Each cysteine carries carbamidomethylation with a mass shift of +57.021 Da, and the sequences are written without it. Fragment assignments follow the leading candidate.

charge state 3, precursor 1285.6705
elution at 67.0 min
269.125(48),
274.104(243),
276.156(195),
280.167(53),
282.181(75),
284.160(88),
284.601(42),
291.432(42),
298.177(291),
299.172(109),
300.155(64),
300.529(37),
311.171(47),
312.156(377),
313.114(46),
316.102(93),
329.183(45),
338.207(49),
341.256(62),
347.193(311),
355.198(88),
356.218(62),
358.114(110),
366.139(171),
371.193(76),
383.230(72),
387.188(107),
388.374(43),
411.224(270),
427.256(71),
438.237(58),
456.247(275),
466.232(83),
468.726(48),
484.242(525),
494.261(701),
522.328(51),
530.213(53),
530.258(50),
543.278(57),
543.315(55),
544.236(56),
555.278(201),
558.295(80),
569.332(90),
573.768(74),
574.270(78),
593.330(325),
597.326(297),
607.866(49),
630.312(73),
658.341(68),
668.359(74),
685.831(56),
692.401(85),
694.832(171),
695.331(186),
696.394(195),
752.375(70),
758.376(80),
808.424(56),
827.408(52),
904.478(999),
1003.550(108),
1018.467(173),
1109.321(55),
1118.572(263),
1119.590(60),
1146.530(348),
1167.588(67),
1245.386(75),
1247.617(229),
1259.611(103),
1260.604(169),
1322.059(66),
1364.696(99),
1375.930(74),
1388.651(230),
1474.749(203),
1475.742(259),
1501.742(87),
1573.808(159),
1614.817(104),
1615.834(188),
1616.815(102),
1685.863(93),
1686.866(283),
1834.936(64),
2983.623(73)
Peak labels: 276.16 y2 +EK, 347.19 y3 +A, 494.26 y4 +F, 593.33 y5 +V, 692.40 y6 +V, 904.48 y8 +PD, 1003.55 y9 +V, 1118.57 y10 +D, 1247.62 y11 +E, 1474.75 y13 +NI, 1573.81 y14 +V, 341.26 b3 +KLV, 543.32 b5 +SD, 658.34 b6 +D, 1018.47 b10, 1146.53 b12 +GA, 573.77 b12 2+, 1259.61 b13 +I, 630.31 b13 2+, 1388.65 b14 +E, 694.83 b14 2+, 1501.74 b15 +I, 1614.82 b16 +I, 1685.86 b17 +A, 329.18 y3-H2O, 685.83 b14-H2O 2+, 274.10 internal SDA, 280.17 internal PLS-H2O, 282.18 internal IAP, 298.18 internal PLS, 300.16 internal GEI, 312.16 internal DVP, 338.21 internal IEI-H2O, 355.20 internal PLSG, 356.22 internal IEI, 371.19 internal GAIE, 387.19 internal LSGE, 411.22 internal VPDV, 427.26 internal AIEI, 456.25 internal EIVN, 484.24 internal PLSGE, 558.30 internal PDVVF, 597.33 internal PLSGEI, 574.27 b12 2+ M+1, 695.33 b14 2+ M+1, 1475.74 y13 M+1, 1615.83 b16 M+1
Candidate peptides:
1. KLVSDDSSDAGAIEIIAPLSGEIVNIEDVPDVVFAEK: 99%
Chemical formula: C170H276N40O61
Calculated mass: 3853.9725 Da
Precursor error: +4.5 ppm
Source protein: PTS system glucose-specific EIIA component (crr, A0A191W2J5)
Location: 9-45
Species: Vibrio anguillarum
Order not fixed by the main ion series: K1-V3, S4-D5, S7-A10, G11-A12, P18-I23, N25-I26, P30-D31, E36-K37

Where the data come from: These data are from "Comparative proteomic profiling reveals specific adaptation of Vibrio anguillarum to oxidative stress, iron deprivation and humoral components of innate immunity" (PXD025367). Sample source (organism): Vibrio anguillarum. Proteins were proteolysed with trypsin. Setup: Q Exactive, HCD.